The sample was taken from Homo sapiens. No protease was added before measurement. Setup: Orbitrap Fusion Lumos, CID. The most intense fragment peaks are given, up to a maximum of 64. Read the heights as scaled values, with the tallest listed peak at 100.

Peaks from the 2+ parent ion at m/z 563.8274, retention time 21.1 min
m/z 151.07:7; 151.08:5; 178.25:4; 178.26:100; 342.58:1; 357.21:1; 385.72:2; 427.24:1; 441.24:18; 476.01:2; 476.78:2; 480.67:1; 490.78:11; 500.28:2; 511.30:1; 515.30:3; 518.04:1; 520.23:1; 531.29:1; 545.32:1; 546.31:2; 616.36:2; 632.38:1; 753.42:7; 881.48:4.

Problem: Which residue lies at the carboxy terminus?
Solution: K, that is, lysine.

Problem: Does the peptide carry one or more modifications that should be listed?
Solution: No modification to report.

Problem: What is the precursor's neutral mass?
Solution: 1125.640 Da, i.e. (m/z − 1.00728) × 2.

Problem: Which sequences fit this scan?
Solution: RLFQAHQVK
How sure: 99%
Close rivals: -

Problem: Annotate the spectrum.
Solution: y(4) at 511.30 | b(4) at 545.32 | b(5) at 616.36 | b(6) at 753.42 | b(7) at 881.48 | b(7)++ at 441.24 | b(8)++ at 490.78 | y(3)-NH3 at 357.21

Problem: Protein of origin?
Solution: MRN complex-interacting protein (MRNIP, Q6NTE8), residues 16 to 24.

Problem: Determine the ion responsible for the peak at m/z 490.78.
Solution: Ion b(8)++ is the peak at m/z 490.78: the first 8 residues (RLFQAHQV), charge 2+.